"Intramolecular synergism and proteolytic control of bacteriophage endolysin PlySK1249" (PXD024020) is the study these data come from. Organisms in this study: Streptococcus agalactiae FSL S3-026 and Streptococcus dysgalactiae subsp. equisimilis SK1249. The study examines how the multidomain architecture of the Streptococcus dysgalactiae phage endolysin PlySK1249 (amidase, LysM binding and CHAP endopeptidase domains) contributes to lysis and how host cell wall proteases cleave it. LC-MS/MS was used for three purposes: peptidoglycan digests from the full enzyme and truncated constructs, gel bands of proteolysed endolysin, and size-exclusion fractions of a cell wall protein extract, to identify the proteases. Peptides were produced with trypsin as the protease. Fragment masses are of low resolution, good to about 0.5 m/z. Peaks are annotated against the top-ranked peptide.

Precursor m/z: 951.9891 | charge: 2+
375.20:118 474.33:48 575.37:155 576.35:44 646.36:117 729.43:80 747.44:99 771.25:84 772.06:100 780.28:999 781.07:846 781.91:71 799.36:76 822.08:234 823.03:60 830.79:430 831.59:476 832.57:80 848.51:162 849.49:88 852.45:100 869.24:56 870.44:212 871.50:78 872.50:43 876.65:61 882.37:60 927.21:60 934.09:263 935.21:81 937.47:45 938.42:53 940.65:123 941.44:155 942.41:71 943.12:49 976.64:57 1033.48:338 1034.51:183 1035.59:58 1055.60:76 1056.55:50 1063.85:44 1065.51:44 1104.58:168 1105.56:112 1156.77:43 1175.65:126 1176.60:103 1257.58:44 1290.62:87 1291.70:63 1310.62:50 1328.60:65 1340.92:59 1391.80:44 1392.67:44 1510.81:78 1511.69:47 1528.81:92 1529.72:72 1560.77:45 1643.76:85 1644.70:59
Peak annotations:
780.28,y16^2+
830.79,y17^2+
1033.48,y10
822.08,y17-18^2+
870.44,b9
1034.51,y10 isotope
1104.58,y11
848.51,y8
575.37,y5
1175.65,y12
375.20,y3
646.36,y6
1105.56,y11 isotope
1176.60,y12 isotope
852.45,b9-18
747.44,y7
1528.81,b16
849.49,y8 isotope
1290.62,y13
1643.76,b17
729.43,y7-18
871.50,b9 isotope
1510.81,b16-18
1055.60,b11
799.36,b8
1529.72,b16 isotope
1328.60,b14
1291.70,y13 isotope
1644.70,b17 isotope
976.64,y9
1056.55,b11 isotope
1310.62,b14-18
943.12,parent-18^2+
474.33,y4
576.35,y5 isotope
1392.67,y14 isotope
1257.58,b13
1391.80,y14
Peptide call: IETPATN(deam)AAGQTTATVDLK, probability 0.98
Formula: C80H135N21O32
Monoisotopic mass: 1901.9582 Da
Precursor mass error: +2.9 ppm
Bond coverage: 15 of 18
Neutral mass: 1901.964 Da
Order taken from the database: I1-E2, P4-A5, L18-K19